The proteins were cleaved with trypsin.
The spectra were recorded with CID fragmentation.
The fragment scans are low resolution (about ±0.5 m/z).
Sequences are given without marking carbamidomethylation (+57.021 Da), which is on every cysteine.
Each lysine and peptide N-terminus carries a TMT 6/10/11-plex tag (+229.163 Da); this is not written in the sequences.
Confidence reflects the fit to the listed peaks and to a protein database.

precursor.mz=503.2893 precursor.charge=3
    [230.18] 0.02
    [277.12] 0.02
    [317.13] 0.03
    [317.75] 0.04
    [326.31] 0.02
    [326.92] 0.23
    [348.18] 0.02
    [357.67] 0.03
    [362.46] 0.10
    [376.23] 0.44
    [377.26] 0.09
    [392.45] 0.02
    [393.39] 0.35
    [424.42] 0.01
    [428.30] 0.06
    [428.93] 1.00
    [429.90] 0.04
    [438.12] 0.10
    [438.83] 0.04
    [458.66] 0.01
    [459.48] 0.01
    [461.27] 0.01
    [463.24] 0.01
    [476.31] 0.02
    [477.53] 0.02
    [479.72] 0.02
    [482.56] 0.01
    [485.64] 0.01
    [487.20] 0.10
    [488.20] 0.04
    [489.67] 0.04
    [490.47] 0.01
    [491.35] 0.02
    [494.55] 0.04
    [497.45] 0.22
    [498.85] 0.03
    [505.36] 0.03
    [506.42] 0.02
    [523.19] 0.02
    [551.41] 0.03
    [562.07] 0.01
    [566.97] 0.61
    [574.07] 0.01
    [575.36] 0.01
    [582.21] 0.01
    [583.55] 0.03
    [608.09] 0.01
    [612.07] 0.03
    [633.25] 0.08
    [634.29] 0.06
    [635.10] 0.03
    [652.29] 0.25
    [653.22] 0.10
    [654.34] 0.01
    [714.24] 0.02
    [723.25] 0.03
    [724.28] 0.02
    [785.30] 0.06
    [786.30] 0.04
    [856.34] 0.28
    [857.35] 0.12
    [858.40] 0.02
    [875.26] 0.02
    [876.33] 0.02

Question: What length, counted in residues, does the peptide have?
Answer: Residue count: 10.

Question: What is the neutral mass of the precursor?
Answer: A neutral mass of 1506.846 Da follows from (m/z − 1.00728) × 3.

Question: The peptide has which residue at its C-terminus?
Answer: Lysine, i.e. K.

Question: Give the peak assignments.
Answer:
y3++	326.92
b5++	357.67
y4++	362.46
y1	376.23
y1 isotope	377.26
b6++	393.39
b7++	428.93
y2-H2O	487.20
precursor-H2O+++	497.45
y2	505.36
b9++	566.97
y3	652.29
y3 isotope	653.22
b5	714.24
y4	723.25
b6	785.30
b7	856.34
b7 isotope	857.35

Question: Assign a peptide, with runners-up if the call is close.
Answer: NLADAAAFEK (0.98)

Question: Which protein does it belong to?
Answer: Adhesion G protein-coupled receptor L1 (Adgrl1, Q80TR1), residues 1267 to 1276.